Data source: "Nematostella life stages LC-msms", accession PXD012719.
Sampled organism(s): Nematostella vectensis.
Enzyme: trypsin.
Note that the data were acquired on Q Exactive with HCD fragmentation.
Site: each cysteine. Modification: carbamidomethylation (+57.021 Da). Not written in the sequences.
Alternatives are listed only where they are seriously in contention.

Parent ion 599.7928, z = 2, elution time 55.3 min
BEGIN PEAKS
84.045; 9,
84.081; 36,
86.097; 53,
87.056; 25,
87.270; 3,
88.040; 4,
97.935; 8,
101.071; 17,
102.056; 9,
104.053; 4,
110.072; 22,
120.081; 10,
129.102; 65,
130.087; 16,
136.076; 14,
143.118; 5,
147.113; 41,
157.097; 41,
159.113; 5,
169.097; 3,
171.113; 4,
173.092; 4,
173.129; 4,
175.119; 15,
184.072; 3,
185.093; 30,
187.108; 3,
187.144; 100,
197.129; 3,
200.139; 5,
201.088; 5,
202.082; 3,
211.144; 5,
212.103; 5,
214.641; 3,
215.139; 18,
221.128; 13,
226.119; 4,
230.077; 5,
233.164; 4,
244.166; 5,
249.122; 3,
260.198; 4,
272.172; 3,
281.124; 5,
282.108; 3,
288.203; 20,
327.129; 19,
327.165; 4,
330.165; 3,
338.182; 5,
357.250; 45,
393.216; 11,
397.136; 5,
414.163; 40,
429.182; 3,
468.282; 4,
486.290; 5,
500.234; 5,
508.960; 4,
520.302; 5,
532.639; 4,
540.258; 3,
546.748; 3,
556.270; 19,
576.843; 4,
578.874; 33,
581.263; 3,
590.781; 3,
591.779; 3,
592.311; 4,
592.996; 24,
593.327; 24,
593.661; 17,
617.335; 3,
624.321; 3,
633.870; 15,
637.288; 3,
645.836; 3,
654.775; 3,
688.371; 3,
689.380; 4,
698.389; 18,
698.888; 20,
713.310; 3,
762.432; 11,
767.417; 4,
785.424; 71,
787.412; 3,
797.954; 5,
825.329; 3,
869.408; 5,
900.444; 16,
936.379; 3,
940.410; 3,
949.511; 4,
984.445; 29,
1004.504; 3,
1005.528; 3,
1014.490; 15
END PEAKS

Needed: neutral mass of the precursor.
Neutral mass = 2 × (m/z − 1.00728) = 1197.571 Da.

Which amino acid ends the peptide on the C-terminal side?
K, that is, lysine.

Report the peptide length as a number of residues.
Residues: 11.

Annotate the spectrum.
147.113 is y1+, 260.198 is y2+, 357.250 is y3+, 486.290 is y4+, 617.335 is y5+, 688.371 is y6+, 785.424 is y7+, 393.216 is y7++, 900.444 is y8+, 1014.490 is y9+, 556.270 is y10++, 185.093 is b2+, 414.163 is b4+, 129.102 is y1-H2O+, 130.087 is y1-NH3+, 468.282 is y4-H2O+, 767.417 is y7-H2O+, 281.124 is b3-H2O+, 282.108 is b3-NH3+, 397.136 is b4-NH3+, 157.097 is a2+, 590.781 is p-H2O++, 327.129 is internal PND, 429.182 is internal PAME, 84.045 is imm E-H2O, 84.081 is imm K-NH3, 86.097 is imm L/I, 87.056 is imm N, 88.040 is imm D, 102.056 is imm E, 104.053 is imm M

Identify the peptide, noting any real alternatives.
SPNDPAMEPLK, probability 99%

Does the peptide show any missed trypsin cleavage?
Zero missed sites.

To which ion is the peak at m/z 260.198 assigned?
The signal at m/z 260.198 is annotated y2+: the last 2 residues (LK), charge 1+.

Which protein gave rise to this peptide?
Talin (NEMVEDRAFT_v1g159935, A7RL15), residues 2125 to 2135.

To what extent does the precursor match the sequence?
The deviation from the calculated m/z of 599.7923 is +0.9 ppm.